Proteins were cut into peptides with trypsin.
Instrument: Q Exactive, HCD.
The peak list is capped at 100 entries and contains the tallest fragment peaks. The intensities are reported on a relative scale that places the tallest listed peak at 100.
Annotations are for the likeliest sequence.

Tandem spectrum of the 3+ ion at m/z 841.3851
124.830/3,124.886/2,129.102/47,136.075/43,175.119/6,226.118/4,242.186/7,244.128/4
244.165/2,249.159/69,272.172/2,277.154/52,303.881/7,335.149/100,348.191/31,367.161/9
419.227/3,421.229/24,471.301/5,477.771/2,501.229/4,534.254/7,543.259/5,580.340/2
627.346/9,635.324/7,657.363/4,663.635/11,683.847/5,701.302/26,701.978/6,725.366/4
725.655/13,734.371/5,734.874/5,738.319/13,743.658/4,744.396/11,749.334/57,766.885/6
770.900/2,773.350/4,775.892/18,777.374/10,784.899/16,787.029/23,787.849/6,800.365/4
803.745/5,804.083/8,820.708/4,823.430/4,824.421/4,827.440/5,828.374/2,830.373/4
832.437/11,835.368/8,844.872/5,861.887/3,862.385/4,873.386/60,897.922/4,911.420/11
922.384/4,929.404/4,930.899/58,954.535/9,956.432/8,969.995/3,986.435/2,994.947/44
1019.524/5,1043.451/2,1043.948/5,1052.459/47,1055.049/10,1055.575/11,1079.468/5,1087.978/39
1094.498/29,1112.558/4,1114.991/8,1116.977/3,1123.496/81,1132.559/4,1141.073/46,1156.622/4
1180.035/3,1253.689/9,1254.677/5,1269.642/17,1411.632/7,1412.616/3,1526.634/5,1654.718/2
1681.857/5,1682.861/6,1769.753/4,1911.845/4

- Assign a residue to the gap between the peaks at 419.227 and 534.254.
  The spacing of 115.027 matches aspartate (D), whose residue mass is 115.027.

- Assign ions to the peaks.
  y2 335.149; y20^2 1123.496; a2 249.159; y15^2 873.386; y16^2 930.899; y20^3 749.334; b2 277.154; y18^2 1052.459; y17^2 994.947; imm Y 136.075; y19^2 1087.978; b3 348.191; b20^2 1094.498; y6 701.302; y21^3 787.029; y12^2 738.319; y19^3 725.655; b16^2 911.420; b7 777.374; internal-PGPD 367.161; y20-NH3^2 1114.991; b5 534.254; y1 175.119; y13^2 787.849; y14^2 844.872; y9^2 543.259; y19-NH3^2 1079.468; y18-NH3^2 1043.948; internal-DK 244.128; y7 800.365; b15^2 iso1 862.385; y16-NH3^2 922.384; y8 929.404; b4 419.227; b15^2 861.887; y21^2 1180.035; y17-NH3^2 986.435; y18-H2O^2 1043.451

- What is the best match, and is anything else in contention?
  YLAADKDGNVTC[Carbamidomethyl]EREVPGPDC[Carbamidomethyl]R - 0.99
Probable co-eluting peptide: IKGDAVGRVDEEPTTLPSGEAKPR/3 at m/z 841.45, with b2 242.186; y2 272.172; y4 471.301; y6 657.363; y7 744.396; y9 954.535; y10 1055.575; y11 1156.622; y12 1253.689; b12 1269.642